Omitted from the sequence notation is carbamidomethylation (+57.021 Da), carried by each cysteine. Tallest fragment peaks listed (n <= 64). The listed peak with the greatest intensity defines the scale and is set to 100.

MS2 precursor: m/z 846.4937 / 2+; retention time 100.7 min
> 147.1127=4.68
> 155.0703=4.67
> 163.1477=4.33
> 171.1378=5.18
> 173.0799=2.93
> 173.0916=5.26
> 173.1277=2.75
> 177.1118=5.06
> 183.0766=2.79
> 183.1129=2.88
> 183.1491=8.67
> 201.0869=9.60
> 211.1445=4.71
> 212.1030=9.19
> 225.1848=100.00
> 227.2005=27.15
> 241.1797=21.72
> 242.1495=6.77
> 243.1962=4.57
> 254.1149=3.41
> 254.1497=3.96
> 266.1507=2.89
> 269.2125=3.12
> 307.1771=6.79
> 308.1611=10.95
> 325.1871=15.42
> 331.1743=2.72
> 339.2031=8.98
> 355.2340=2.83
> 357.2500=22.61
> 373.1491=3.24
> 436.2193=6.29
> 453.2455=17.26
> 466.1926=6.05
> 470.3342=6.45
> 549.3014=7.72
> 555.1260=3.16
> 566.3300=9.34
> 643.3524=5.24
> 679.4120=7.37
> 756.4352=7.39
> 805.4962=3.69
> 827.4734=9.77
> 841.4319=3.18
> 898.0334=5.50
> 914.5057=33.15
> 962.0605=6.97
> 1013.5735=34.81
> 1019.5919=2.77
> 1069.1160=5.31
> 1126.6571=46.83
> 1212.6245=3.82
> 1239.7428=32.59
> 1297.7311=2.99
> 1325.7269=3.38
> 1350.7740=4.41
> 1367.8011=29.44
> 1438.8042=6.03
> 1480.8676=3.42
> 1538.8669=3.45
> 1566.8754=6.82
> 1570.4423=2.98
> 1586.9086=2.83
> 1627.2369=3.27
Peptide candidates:
1. NPLQILVSAIINSGPR (99%)
Mods: none | Formula: C75H130N22O22 | Share of listed intensity explained: 50% | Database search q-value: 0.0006 | Protein match: Small ribosomal subunit protein uS7A (RpS5a, Q24186) | Organism: Drosophila melanogaster | Observed mass: 1690.973 Da | Termini: one end was not made by the enzyme
Peak annotations: 183.1491 -> internal-PL-CO | 211.1445 -> internal-PL | 212.1030 -> b2 | 242.1495 -> internal-LQ | 307.1771 -> b3-H2O | 308.1611 -> b3-NH3 | 325.1871 -> b3 | 339.2031 -> internal-PLQ | 355.2340 -> internal-LQI | 436.2193 -> b4-NH3 | 453.2455 -> b4 | 549.3014 -> b5-NH3 | 566.3300 -> b5 | 643.3524 -> y6 | 679.4120 -> b6 | 756.4352 -> y7 | 827.4734 -> y8 | 914.5057 -> y9 | 1013.5735 -> y10 | 1126.6571 -> y11 | 1239.7428 -> y12 | 1350.7740 -> y13-NH3 | 1367.8011 -> y13

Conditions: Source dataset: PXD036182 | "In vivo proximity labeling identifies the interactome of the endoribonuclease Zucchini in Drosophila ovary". Taxonomy: Drosophila melanogaster. The sample: material: ovary; genotype: transgenic Zucchini-TurboID; treatment: bait: Zucchini-TurboID; extract: streptavidin-enriched biotinylated peptides. Cleaved with trypsin. The fragmentation method was HCD, and the measurements were made on Orbitrap Eclipse.